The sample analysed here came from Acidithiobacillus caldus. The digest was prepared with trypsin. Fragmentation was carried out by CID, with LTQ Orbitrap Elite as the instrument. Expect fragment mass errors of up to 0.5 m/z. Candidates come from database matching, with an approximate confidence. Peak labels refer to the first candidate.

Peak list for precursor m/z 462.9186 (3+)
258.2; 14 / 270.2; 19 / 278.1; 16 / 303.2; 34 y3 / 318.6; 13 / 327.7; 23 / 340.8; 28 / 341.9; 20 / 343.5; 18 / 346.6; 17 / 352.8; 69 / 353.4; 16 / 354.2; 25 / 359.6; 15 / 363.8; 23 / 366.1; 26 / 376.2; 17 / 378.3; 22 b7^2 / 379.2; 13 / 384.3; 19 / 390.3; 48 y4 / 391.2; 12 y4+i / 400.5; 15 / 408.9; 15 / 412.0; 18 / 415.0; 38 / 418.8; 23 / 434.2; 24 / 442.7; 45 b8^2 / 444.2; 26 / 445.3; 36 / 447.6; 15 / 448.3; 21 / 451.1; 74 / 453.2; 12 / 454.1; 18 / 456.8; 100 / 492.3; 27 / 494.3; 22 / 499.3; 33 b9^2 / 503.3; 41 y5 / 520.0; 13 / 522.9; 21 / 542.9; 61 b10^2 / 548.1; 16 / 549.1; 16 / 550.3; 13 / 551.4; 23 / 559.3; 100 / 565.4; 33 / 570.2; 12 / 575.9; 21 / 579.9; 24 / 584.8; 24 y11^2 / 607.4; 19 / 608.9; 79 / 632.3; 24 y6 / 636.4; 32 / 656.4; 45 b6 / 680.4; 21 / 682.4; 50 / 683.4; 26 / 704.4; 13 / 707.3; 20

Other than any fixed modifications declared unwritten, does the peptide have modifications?
The answer is no.

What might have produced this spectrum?
MSPLLNVELSGAR (0.99)

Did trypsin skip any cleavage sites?
No.